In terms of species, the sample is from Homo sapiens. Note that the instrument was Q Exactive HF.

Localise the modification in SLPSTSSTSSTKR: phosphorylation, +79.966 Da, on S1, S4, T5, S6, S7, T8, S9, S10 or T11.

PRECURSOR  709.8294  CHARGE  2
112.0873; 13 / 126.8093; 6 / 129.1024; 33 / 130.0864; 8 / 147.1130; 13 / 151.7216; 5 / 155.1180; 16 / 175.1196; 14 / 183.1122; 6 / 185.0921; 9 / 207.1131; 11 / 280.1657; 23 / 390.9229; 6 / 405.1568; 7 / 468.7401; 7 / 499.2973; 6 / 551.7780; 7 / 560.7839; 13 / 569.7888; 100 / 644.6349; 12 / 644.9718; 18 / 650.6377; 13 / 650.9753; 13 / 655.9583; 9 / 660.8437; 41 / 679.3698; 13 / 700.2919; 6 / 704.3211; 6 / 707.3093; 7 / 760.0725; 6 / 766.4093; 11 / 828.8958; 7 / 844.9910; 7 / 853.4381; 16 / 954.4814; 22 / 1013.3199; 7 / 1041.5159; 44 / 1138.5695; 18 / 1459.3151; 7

There is a fit between y11++ at 569.7888, y10 at 1041.5159 and y11 at 1138.5695 and S1, and none between y11++ at 569.7888, y10 at 1041.5159 and y11 at 1138.5695 and S4. The signal assigned to y11++ at 569.7888, y9 at 954.4814 and y10 at 1041.5159 is compatible with S1 and not with T5. For y11++ at 569.7888, y9 at 954.4814 and y10 at 1041.5159, S1 gives a match and placement on S6 gives none. The modification lies on S1, hence S(ph)LPSTSSTSSTKR.

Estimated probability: 99%
Fragment matches:
  112.09 R-NH3 immonium
  175.12 y1
  183.11 b2-H3PO4
  185.09 int. PS
  280.17 b3-H3PO4
  468.74 y9-H2O++
  560.78 y11-H2O++
  569.79 y11++
  660.84 p-H3PO4++
  679.37 y6
  766.41 y7
  853.44 y8
  954.48 y9
  1041.52 y10
  1138.57 y11